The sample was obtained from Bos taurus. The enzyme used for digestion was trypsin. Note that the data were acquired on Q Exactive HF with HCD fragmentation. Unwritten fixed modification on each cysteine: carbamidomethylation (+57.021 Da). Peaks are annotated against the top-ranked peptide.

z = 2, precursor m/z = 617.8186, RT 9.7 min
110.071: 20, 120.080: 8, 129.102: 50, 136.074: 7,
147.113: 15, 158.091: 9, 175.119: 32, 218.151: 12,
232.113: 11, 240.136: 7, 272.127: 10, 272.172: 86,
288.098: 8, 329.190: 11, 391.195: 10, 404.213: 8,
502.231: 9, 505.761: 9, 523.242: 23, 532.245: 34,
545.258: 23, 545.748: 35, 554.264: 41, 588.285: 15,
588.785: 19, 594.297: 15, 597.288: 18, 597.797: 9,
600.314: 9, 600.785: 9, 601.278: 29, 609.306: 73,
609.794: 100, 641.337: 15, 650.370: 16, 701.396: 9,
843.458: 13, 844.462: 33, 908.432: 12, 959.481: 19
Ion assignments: 175.12: y1 +R, 594.30: y4 +QQY, 641.34: b5, 158.09: y1-NH3, 609.31: precursor-NH3²⁺, 136.07: imm(Y)
Sequence: RQQLDQQYR
Confidence: 90%
Modified residues: none
Elemental formula: C51H83N19O17
Error: +1.0 ppm
Explained intensity: 17%
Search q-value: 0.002
Source protein: Trichohyalin (TCHH, A0A3Q1LZM5)
Order taken from the database: R1-D5, Q6-Y8